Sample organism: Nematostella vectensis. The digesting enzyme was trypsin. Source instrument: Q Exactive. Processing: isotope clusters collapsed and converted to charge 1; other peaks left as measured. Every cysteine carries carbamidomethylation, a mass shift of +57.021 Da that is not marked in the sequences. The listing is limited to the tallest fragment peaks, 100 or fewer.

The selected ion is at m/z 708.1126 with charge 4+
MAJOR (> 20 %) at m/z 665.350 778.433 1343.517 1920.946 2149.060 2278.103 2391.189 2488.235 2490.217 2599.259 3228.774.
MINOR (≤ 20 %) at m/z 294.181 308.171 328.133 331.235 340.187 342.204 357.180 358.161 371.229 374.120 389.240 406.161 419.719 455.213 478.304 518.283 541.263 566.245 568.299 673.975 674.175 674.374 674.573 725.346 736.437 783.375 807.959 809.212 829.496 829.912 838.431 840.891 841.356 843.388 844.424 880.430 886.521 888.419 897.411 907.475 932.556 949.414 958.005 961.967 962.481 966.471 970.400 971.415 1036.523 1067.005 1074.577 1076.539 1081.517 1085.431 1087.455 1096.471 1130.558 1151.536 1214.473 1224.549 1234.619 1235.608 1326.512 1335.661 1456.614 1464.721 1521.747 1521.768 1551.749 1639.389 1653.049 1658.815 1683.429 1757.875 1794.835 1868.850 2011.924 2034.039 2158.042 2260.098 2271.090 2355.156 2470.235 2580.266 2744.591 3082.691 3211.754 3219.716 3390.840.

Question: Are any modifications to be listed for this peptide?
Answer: Nope.

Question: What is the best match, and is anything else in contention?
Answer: IVEPLEDIYVHSVTCGMGHTLFIAK (prob. 0.99)

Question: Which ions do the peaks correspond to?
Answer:
| m/z | ion |
|---|---|
| 331.235 | y3 |
| 340.187 | int(EPL) |
| 342.204 | b3 |
| 358.161 | int(LED) |
| 455.213 | int(PLED) |
| 478.304 | y4 |
| 568.299 | int(PLEDI) |
| 829.496 | y7 |
| 829.912 | y15^2+ |
| 886.521 | y8 |
| 1074.577 | y10 |
| 1130.558 | y20-H2O^2+ |
| 1234.619 | y11 |
| 1235.608 | y22-H2O^2+ |
| 1335.661 | y12 |
| 1521.747 | y14 |
| 1658.815 | y15 |
| 1757.875 | y16 |
| 1920.946 | y17 |
| 2034.039 | y18 |
| 2149.060 | y19 |
| 2260.098 | y20-H2O |
| 2278.103 | y20 |
| 2391.189 | y21 |
| 2470.235 | y22-H2O |
| 2488.235 | y22 |
| 2599.259 | y23-H2O |

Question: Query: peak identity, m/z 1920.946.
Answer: That's y17 at m/z 1920.946, in other words the last 17 residues (YVHSVTCGMGHTLFIAK), charge 1+.

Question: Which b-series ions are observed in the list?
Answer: b3.